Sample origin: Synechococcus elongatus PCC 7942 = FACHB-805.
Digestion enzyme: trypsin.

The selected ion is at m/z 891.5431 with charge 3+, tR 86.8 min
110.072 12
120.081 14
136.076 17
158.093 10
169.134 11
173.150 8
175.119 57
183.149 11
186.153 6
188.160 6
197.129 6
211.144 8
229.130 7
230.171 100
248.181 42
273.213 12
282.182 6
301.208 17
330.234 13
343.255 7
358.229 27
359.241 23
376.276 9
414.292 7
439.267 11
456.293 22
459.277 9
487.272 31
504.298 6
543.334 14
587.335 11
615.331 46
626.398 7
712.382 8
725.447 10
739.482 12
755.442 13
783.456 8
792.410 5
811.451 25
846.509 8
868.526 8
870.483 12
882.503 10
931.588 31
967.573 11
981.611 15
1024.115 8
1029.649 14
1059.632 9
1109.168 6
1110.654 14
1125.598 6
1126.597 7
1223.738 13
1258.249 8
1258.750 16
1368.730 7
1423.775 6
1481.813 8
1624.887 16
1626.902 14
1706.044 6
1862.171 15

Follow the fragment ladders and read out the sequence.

Precursor m/z = 891.5431, charge = 3+, neutral mass = 2671.607 Da.

y-ion series, C-terminus onward, starting at 19.018 (water plus a proton):
y1 175.119: +156.101 = R
y3 359.241: +184.122 = tentatively A + L/I, order unknown
y4 456.293: +97.052 = P
y6 626.398: +170.105 = tentatively A + V, or G + L/I, order unknown
y7 739.482: +113.084 = L/I
y8 868.526: +129.044 = E
y9 981.611: +113.085 = L/I
y10 1110.654: +129.043 = E
y11 1223.738: +113.084 = L/I
y 1862.171: +638.433 = an unread stretch
Step from the final y ion to the whole peptide (MH+): 810.44 = an unread stretch

b ladder, read from the N-terminal end, beginning with a proton (1.007):
b1 358.229: +357.222 = Q with the terminal +229.16
b2 487.272: +129.043 = E
b3 615.331: +128.059 = Q
b4 712.382: +97.051 = P
b5 811.451: +99.069 = V

These steps get as far as [+229.1629]-QEQPV<gap 638.433>LELEL<gap 170.105>P<gap 184.122>R, leaving the gaps open. Mass does not tell L from I, so L stands for either.

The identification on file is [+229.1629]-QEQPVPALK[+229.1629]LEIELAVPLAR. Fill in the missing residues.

Gap 638.433 -> PALK[+229.1629] (638.432)
Gap 170.105 -> AV (170.106)
Gap 184.122 -> LA (184.121)
Calculated mass 2671.604 Da; observed 2671.607 Da.

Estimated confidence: 0.99
Peak identities:
- y1-NH3, 158.093
- PV-CO internal, 169.134
- y1, 175.119
- PL-CO internal, 183.149
- PV internal, 197.129
- PL internal, 211.144
- y2-NH3, 229.130
- intact tag, 230.171
- PAL internal, 282.182
- a1, 330.234
- b1, 358.229
- y3, 359.241
- y4-NH3, 439.267
- y4, 456.293
- a2, 459.277
- b2, 487.272
- a3, 587.335
- b3, 615.331
- y6, 626.398
- b4, 712.382
- b9++, 725.447
- y7, 739.482
- a5, 783.456
- b5, 811.451
- b11++, 846.509
- y8, 868.526
- y15++, 931.588
- b13++, 967.573
- y9, 981.611
- b14++, 1024.115
- y17++, 1029.649
- b15++, 1059.632
- b16++, 1109.168
- y10, 1110.654
- y11, 1223.738
- y15, 1862.171